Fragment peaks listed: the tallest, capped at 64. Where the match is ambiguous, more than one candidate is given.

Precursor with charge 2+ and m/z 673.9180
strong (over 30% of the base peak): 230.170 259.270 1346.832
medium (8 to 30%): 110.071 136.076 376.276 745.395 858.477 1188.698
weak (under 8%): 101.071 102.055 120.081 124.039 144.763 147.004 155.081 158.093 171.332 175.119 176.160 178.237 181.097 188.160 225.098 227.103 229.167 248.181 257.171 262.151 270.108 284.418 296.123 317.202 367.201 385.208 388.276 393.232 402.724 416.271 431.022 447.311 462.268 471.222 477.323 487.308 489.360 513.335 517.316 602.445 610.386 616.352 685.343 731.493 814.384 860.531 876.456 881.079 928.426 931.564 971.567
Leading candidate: (+229.16)-SVAEEIIK(+229.16) (99%)
Precursor mass error: -0.6 ppm
Bond coverage: 7 of 7
Source protein: Elongation factor G (fusA, P80868)
Protein's organism: Bacillus subtilis
Precursor neutral mass: 1345.821 Da
Peak assignments: 1346.832 (prec), 230.170 (intact tag), 376.276 (y1), 745.395 (b5), 858.477 (b6), 616.352 (b4), 317.202 (b1), 931.564 (y6), 971.567 (b7), 489.360 (y2), 487.308 (b3), 416.271 (b2), 860.531 (y5), 731.493 (y4), 102.055 (E immonium), 602.445 (y3), 388.276 (a2)

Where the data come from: The sample originates from Bacillus subtilis PY79. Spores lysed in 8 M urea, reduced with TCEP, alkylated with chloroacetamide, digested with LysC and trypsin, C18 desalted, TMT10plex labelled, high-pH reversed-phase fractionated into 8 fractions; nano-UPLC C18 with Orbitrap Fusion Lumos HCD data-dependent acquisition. Proteins were cut into peptides with trypsin.